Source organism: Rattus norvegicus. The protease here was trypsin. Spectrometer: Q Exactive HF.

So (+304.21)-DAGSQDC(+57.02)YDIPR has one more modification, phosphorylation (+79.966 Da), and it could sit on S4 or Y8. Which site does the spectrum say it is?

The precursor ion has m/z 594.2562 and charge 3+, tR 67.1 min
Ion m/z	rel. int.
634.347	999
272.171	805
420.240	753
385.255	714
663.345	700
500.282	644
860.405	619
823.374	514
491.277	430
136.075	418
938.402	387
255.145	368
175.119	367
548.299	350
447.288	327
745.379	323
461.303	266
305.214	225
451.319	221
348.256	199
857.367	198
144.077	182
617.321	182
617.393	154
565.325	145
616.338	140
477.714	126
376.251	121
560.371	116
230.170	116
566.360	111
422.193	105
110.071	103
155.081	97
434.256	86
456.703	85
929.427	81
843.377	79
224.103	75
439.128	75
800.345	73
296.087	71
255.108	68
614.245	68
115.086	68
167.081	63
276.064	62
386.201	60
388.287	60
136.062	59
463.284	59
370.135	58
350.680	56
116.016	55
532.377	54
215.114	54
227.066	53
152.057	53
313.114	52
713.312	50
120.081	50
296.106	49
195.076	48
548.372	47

Putting the modification on S4 matches y5 at 663.345, y6 at 823.374 and y7 at 938.402; putting it on Y8 does not. It is on S4, making the peptide (+304.21)-DAGS(+79.97)QDC(+57.02)YDIPR.

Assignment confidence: almost certain
Assigned peaks: 136.075: Imm-Y, 175.119: y1, 255.145: y2-NH3, 272.171: y2, 276.064: int. DC(+57.02), 305.214: cleaved tag, 385.255: y3, 420.240: b1, 439.128: int. DC(+57.02)Y, 463.284: a2, 491.277: b2, 500.282: y4, 548.299: b3, 617.321: b4-H3PO4, 663.345: y5, 745.379: b5-H3PO4, 823.374: y6, 860.405: b6-H3PO4, 938.402: y7